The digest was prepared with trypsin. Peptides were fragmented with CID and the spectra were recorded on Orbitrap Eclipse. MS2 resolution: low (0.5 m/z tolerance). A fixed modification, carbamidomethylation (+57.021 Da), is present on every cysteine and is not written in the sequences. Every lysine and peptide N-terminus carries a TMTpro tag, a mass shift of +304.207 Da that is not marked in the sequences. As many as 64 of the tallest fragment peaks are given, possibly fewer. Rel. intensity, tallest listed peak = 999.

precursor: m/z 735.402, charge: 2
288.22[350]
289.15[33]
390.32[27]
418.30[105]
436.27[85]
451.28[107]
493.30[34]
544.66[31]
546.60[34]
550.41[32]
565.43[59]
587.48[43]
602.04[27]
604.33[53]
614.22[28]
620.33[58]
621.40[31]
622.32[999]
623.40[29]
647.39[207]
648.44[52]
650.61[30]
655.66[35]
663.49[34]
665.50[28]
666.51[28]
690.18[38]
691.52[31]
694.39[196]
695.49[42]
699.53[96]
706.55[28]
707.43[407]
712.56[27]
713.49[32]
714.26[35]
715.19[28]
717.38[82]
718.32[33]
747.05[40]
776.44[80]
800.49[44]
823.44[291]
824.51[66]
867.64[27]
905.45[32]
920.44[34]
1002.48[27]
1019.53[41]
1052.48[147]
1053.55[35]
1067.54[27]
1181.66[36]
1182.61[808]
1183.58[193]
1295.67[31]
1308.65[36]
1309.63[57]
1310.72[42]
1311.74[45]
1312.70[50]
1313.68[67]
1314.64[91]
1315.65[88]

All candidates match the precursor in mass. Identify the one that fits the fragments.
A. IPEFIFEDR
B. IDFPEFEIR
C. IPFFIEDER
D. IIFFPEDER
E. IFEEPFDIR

Selected: E, IFEEPFDIR.

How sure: 0.99
What each peak is:
* 288.22 = y(2)
* 550.41 = y(4)
* 647.39 = y(5)
* 776.44 = y(6)
* 905.45 = y(7)
* 1052.48 = y(8)
* 418.30 = b(1)
* 565.43 = b(2)
* 694.39 = b(3)
* 823.44 = b(4)
* 920.44 = b(5)
* 1067.54 = b(6)
* 1182.61 = b(7)
* 1295.67 = b(8)
* 390.32 = a(1)
* 666.51 = a(3)
* 648.44 = y(5) iso1
* 695.49 = b(3) iso1
* 824.51 = b(4) iso1
* 1053.55 = y(8) iso1
* 1183.58 = b(7) iso1